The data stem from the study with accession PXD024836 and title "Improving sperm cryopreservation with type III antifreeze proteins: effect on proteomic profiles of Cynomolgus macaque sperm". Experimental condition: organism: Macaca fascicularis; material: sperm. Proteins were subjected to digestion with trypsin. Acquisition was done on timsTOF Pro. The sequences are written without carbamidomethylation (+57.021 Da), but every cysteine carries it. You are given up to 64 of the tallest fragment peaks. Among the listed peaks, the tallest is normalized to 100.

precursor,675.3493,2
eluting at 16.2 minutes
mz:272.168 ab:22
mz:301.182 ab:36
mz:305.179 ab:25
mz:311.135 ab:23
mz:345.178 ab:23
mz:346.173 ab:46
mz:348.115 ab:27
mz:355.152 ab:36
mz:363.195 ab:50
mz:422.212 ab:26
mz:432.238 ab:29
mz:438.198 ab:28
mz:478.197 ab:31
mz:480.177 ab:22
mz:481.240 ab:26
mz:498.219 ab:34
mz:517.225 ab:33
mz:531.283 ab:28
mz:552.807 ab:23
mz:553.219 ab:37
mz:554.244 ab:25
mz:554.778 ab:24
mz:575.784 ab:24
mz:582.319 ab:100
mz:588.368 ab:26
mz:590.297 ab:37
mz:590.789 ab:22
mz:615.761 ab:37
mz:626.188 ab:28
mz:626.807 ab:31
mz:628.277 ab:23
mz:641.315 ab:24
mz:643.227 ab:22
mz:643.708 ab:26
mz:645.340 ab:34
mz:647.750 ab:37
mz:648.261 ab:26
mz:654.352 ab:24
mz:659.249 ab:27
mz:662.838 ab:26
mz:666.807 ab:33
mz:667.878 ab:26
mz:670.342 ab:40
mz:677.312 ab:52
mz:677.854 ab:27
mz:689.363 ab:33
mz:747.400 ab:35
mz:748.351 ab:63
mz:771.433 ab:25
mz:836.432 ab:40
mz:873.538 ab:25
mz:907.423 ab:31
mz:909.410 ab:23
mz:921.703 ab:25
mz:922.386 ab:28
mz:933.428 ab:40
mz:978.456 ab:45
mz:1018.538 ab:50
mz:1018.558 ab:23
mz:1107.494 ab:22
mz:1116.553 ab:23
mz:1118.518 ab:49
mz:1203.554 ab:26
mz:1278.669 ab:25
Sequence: ADEYLRPSLASK (90%)
PTMs: none
Chemical formula: C59H96N16O20
Calculated mass: 1348.6987 Da
Intensity explained: 12%
Cleavages seen: 5 of 11
Observed mass: 1348.684 Da
Residues whose order the peaks leave open: E3-R6, P7-L9, S11-K12
Fragment ions:
m/z 305.179: y3
m/z 582.319: y10^2
m/z 1278.669: y11
m/z 748.351: b6
m/z 1116.553: b10